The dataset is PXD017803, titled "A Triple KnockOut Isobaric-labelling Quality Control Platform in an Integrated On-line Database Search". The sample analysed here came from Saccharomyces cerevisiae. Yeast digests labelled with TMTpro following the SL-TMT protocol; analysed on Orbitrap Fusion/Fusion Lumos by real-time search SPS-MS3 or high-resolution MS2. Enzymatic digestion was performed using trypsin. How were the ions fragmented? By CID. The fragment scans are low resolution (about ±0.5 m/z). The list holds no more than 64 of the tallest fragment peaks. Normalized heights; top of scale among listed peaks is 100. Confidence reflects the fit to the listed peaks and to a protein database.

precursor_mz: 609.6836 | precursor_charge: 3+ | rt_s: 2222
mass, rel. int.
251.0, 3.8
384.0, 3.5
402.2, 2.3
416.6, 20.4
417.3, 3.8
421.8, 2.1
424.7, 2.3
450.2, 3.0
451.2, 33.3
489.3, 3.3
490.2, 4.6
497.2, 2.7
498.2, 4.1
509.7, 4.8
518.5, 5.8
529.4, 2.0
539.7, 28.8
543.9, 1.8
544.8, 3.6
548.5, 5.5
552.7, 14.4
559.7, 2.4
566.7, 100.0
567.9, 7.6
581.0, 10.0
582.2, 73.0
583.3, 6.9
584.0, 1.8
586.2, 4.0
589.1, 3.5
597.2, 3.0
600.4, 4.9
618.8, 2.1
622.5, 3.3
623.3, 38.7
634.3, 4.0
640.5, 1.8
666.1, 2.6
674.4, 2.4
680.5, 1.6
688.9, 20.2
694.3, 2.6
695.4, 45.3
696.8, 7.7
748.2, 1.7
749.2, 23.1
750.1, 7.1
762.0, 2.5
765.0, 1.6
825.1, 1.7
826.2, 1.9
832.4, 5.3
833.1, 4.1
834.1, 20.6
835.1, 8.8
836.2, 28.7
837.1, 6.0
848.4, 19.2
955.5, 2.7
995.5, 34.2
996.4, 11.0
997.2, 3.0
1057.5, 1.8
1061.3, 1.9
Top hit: (itraq8)-SIEDVFHLMK(itraq8) 99%
Modifications: an iTRAQ 8-plex tag on the N-terminus and an iTRAQ 8-plex tag on K10 | Chemical formula: C69[13C]14H135N19[15N]2O22S | Calculated monoisotopic mass: 1826.0222 Da | Error: +3.7 ppm | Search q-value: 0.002 | Organism: Saccharomyces cerevisiae | Neutral mass: 1826.029 Da | Order taken from the database: S1-E3
Ions assigned: 416.6 (y4^2+) | 424.7 (b5^2+) | 451.2 (y1) | 490.2 (y5^2+) | 498.2 (b6^2+) | 539.7 (y6^2+) | 566.7 (b7^2+) | 582.2 (y2) | 583.3 (y2 M+1) | 597.2 (y7^2+) | 623.3 (b8^2+) | 634.3 (b3) | 688.9 (b9^2+) | 695.4 (y3) | 749.2 (b4) | 750.1 (b4 M+1) | 832.4 (y4) | 848.4 (b5) | 995.5 (b6) | 996.4 (b6 M+1)